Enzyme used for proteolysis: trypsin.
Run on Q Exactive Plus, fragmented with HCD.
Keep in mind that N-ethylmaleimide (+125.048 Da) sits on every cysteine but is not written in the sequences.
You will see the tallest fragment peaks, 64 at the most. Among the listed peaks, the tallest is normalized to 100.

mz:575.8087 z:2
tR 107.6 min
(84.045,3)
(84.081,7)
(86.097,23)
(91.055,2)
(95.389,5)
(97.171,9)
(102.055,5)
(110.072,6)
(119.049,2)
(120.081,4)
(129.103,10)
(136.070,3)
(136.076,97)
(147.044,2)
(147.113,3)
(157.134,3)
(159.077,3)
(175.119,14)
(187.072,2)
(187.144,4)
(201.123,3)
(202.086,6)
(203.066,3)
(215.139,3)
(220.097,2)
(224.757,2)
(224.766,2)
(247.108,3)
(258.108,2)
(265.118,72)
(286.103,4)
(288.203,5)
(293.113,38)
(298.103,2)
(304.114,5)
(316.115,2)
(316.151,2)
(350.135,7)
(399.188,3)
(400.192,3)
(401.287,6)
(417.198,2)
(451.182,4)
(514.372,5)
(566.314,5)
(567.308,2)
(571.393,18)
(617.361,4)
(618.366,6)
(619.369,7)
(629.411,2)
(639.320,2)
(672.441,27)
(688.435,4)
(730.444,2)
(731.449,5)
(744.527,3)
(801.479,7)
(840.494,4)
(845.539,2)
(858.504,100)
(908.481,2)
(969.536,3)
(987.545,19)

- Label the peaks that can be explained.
  - y1 +R, 175.119
- y2 +I, 288.203
- y3 +I, 401.287
- y4 +L, 514.372
- y5 +G, 571.393
- y6 +T, 672.441
- y7 +E, 801.479
- y8 +G, 858.504
- y9 +E, 987.545
- b2 +YE, 293.113
- b3 +G, 350.135
- y8-H2O, 840.494
- y9-H2O, 969.536
- a2, 265.118
- internal TG, 159.077
- internal EG, 187.072
- internal EGE-H2O, 298.103
- internal EGE, 316.115
- immonium E-H2O, 84.045
- immonium L/I, 86.097
- immonium E, 102.055
- immonium Y, 136.076

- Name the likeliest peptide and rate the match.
  YEGETGLIIR - near certain, 99%

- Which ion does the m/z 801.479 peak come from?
  You are looking at y7 at m/z 801.479, which corresponds to the last 7 residues (ETGLIIR), charge 1+.